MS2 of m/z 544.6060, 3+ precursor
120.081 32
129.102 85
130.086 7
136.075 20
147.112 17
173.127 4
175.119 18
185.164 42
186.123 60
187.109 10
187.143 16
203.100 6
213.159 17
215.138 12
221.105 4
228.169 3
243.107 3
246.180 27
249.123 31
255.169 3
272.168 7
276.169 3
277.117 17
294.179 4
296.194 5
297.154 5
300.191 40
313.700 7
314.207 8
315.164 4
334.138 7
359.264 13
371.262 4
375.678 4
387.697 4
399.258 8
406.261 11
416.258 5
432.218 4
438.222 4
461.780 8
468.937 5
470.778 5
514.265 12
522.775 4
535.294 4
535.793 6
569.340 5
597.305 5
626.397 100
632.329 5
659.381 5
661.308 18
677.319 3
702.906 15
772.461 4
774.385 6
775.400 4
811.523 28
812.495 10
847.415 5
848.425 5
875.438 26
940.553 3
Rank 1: KQQEYEEQFKFK
Confidence: 90%
Explained intensity: 26%
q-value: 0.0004
Measured neutral mass: 1630.796 Da
Residues whose order the peaks leave open: K1-Y5, E6-Q8, F9-K10
Peaks accounted for: imm(F) (120.081); y1-H2O (129.102); y1-NH3 (130.086); imm(Y) (136.075); y1 (147.112); b4-NH3++ (249.123); y2-H2O (276.169); y2 (294.179); y4 (569.340); b10-NH3++ (661.308); b5 (677.319)
Likely co-fragmented peptide: FEGKPLLQR (2+, m/z 544.32): y1 (175.119); b2 (277.117); b3 (334.138); y3 (416.258); y5 (626.397); y8 (940.553)

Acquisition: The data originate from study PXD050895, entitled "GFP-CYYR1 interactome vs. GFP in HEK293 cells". The origin of the sample is Homo sapiens. Conditions of this sample: strain: HEK293; material: cell lysate; extract: GFP-Trap affinity pull-down. Protease used: trypsin. These are HCD spectra acquired on Q Exactive HF-X.